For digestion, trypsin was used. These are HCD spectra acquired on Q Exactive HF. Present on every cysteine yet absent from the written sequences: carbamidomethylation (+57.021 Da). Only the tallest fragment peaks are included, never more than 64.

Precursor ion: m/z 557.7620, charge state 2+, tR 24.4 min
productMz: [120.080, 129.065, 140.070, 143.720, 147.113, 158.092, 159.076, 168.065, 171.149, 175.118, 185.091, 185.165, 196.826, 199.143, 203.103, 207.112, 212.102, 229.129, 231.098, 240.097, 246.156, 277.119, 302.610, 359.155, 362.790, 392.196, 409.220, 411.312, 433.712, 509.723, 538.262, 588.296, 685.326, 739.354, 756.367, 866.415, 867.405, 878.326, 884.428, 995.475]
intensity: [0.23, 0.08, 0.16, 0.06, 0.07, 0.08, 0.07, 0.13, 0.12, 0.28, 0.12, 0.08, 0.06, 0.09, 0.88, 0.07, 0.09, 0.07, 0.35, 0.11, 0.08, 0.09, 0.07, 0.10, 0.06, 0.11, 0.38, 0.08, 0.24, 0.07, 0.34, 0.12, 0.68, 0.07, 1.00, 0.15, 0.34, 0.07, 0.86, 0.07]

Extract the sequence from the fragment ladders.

The precursor, m/z 557.7620 with charge state 2+, has neutral mass 1113.509 Da.

y-ion series, C-terminus onward, starting at 19.018 (water plus a proton):
y1 175.118: +156.100 = R
y2 246.156: +71.038 = A
y3 409.220: +163.064 = Y
y4 538.262: +129.042 = E
y5 685.326: +147.064 = F
y6 756.367: +71.041 = A
y7 884.428: +128.061 = Q
Between the last y ion and the whole peptide (MH+): 230.09 = a mass that would fit E + T

b series | from N-terminus | start H+ (1.007):
b2 231.098: +230.091 = a mass that would fit E + T, or M + V
b3 359.155: +128.057 = Q

Together the steps give <gap 230.091>QAFEYAR, with each open stretch written as its mass.

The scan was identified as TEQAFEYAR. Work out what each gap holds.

Gap 230.091 -> TE (230.090)
Its calculated mass is 1113.509 Da, and the precursor gives 1113.509.

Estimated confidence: confident, 99%
Matched peaks: 756.367 [y6] | 203.103 [a2] | 884.428 [y7] | 685.326 [y5] | 409.220 [y3] | 231.098 [b2] | 538.262 [y4] | 867.405 [y7-NH3] | 175.118 [y1] | 433.712 [y7-H2O^2] | 120.080 [immonium F] | 866.415 [y7-H2O] | 392.196 [y3-NH3] | 359.155 [b3] | 277.119 [int(FE)] | 158.092 [y1-NH3] | 246.156 [y2] | 229.129 [y2-NH3]